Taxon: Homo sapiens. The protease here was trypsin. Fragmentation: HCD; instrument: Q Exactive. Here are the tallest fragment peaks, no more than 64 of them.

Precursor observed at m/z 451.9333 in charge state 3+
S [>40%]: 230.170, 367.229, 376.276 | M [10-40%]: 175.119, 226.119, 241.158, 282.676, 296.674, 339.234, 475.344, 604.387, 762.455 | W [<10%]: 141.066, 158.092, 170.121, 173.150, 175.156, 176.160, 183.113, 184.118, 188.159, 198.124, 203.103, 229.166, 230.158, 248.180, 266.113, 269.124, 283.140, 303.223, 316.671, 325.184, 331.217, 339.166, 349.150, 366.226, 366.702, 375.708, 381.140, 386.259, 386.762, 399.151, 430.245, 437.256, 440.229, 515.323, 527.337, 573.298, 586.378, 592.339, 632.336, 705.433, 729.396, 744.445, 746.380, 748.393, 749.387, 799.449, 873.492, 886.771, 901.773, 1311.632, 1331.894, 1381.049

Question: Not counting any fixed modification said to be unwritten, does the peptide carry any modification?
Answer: Reportable modification: yes; a TMT 6/10/11-plex tag on the N-terminus and a TMT 6/10/11-plex tag on K8.

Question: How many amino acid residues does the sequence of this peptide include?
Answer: Number of residues: 8.

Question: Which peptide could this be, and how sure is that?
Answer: [TMT6plex]-HPQGTEVK[TMT6plex]
Match confidence: secure, 99%
Could also be: -

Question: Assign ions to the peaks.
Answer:
367.229	b1+
230.170	tag ion
376.276	y1+
475.344	y2+
339.234	a1+
762.455	y5+
604.387	y3+
296.674	b3++
226.119	int. PQ
586.378	y3-H2O+
325.184	b4++
705.433	y4+
366.702	b5-H2O++
198.124	int. PQ-CO
283.140	int. PQG
873.492	y6-NH3+
184.118	b1++
592.339	b3+
744.445	y5-H2O+
375.708	b5++
632.336	b4-NH3+
316.671	b4-NH3++
440.229	b6++

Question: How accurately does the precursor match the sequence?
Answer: -2.7 ppm, based on a calculated m/z of 451.9345.

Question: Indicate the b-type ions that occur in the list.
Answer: b1, b3, b4, b5 and b6.

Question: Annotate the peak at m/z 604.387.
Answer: The annotation at m/z 604.387 is y3+, which stands for the last 3 residues (EVK), charge 1+.